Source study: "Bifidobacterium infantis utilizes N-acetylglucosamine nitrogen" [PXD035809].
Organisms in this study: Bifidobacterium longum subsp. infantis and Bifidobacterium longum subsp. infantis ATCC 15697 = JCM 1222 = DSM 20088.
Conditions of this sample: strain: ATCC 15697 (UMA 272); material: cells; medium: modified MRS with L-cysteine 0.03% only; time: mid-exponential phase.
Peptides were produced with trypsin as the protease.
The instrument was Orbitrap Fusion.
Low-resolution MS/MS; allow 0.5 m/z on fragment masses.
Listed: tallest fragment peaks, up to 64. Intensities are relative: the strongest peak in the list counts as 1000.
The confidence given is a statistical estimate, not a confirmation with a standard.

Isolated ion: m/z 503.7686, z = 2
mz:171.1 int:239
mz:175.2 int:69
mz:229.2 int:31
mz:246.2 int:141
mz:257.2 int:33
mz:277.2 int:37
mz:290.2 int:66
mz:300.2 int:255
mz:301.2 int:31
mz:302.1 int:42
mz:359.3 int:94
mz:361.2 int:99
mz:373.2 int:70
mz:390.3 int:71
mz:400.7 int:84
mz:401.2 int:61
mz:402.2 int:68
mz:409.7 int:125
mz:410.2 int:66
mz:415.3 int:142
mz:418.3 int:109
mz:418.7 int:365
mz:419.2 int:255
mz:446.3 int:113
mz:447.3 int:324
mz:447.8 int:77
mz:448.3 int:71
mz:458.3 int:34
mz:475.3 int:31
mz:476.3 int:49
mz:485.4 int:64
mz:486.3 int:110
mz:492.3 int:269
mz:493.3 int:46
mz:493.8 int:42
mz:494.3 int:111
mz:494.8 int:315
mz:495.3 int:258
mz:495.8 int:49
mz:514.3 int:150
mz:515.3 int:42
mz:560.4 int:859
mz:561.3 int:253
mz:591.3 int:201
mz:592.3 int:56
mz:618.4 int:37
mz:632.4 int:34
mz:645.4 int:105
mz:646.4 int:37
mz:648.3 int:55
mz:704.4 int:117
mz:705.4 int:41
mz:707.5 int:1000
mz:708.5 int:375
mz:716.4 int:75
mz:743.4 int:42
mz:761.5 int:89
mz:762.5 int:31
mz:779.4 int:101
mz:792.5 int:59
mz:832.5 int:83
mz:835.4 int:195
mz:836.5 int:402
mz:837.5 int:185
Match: GLEFGGSLAR
Confidence in the match: 99%
Precursor mass error: -1.7 ppm; Backbone bonds with an ion: 8 of 9; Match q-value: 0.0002; Protein: Glutamate dehydrogenase (Blon_0011, B7GSG9); Organism: Bifidobacterium longum; Precursor neutral mass: 1005.523 Da
Marked peaks: 707.5: y7, 560.4: y6, 836.5: y8, 708.5: y7 isotope, 418.7: y8^2+, 447.3: b4, 494.8: precursor-H2O^2+, 419.2: a4, 300.2: b3, 561.3: b6, 171.1: b2, 837.5: y8 isotope, 246.2: y2, 446.3: y4, 486.3: y5-NH3 or b5-H2O, 359.3: y3, 761.5: b8, 832.5: b9, 175.2: y1, 485.4: y5-H2O, 648.3: b7, 476.3: a5, 743.4: b8-H2O, 475.3: y9^2+, 762.5: b8 isotope, 229.2: y2-NH3